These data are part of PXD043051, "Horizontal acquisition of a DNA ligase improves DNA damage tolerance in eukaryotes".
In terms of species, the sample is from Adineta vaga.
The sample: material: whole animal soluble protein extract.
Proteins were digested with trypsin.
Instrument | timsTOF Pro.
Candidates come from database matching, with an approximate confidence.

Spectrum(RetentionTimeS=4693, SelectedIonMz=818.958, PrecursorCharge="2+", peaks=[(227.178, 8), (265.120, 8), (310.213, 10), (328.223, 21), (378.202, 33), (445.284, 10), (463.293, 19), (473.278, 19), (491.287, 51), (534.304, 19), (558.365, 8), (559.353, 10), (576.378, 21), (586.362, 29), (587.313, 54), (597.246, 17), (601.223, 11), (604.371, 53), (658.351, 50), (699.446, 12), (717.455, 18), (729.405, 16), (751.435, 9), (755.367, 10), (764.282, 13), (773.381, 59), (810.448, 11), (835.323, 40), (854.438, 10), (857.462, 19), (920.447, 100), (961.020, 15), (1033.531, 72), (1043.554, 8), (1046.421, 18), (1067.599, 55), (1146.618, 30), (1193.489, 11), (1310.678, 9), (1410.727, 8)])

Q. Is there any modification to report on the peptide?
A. Nope.

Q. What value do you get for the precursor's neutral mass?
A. Applying (m/z − 1.00728) × 2 yields 1635.901 Da.

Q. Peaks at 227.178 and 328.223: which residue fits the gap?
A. A residue mass of 101.048, that of threonine (T), matches the observed gap of 101.045.

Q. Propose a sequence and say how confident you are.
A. LLTYLIFDAPTQGGK - 99%

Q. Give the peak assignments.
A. b2 227.178; internal TY 265.120; b3-18 310.213; b3 328.223; internal LTY 378.202; a4 463.293; b4-18 473.278; b4 491.287; a5 576.378; b5-18 586.362; y6 587.313; b5 604.371; y7 658.351; b6-18 699.446; b6 717.455; y8-18 755.367; y8 773.381; y9 920.447; y10 1033.531; y11 1146.618; y13 1410.727

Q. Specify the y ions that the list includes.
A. y6, y7, y8, y9, y10, y11 and y13.

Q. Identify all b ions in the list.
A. b2, b3, b4, b5 and b6.

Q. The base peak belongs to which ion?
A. The ion y9 gives the peak at m/z 920.447; it corresponds to the last 9 residues (FDAPTQGGK), charge 1+.